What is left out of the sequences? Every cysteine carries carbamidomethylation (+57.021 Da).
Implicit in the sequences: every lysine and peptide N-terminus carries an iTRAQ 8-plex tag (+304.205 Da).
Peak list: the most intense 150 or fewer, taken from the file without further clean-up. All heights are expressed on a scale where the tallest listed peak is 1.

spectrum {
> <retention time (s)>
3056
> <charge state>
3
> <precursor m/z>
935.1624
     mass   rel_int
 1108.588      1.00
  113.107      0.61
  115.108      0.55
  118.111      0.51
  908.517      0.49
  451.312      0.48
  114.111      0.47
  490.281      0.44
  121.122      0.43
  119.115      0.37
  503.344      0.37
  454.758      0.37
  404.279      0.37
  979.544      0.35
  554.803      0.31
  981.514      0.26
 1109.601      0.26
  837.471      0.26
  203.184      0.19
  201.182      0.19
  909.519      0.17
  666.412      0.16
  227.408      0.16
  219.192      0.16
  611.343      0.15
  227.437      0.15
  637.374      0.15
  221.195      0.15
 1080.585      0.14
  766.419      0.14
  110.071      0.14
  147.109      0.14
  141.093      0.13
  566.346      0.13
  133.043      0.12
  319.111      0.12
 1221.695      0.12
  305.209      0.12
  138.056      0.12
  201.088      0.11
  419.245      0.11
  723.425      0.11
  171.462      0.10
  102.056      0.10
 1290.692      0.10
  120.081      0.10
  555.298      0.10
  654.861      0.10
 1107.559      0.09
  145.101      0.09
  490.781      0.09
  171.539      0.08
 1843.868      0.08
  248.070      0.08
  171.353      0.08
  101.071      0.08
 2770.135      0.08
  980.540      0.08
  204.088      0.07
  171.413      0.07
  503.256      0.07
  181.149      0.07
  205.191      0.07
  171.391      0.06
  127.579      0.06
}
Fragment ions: 451.312 is y1 +K | 566.346 is y2 +D | 637.374 is y3 +A | 766.419 is y4 +E | 981.514 is y6 +SQ | 1080.585 is y7 +V | 404.279 is b1 +V | 503.344 is b2 +V | 666.412 is b3 +Y | 723.425 is b4 +G | 837.471 is b6 +GG | 908.517 is b7 +A | 979.544 is b8 +A | 1108.588 is b9 +E | 1221.695 is b10 +I | 1290.692 is b11-18 | 201.088 is internal AE | 248.070 is internal SC | 101.071 is immonium Q | 102.056 is immonium E | 133.043 is immonium C(cam) | 305.209 is whole tag | 113.107 is reporter | 114.111 is reporter | 115.108 is reporter | 118.111 is reporter | 119.115 is reporter | 121.122 is reporter | 909.519 is b7 iso1 | 980.540 is b8 iso1 | 1109.601 is b9 iso1
Likeliest peptide: VVYGGGAAEISCALAVSQEADK
Probability correct: 99%
PTMs: only the fixed ones
Elemental formula: C107[13C]14H199N31[15N]2O40S
Calculated monoisotopic mass: 2802.4683 Da
Mass error: -1.1 ppm
Intensity explained: 66%
Bond coverage: 15 of 21
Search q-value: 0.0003
Source protein: T-complex protein 1 subunit epsilon (CCT5, A0A452F3U3)
Order taken from the database: S11-A15, S17-Q18

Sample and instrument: The sample analysed here came from Capra hircus. Sample conditions: strain: Anhui white goat; material: ovary; itraq mix: prepubertal and pubertal ovaries. enzyme=trypsin. Run on Q Exactive HF.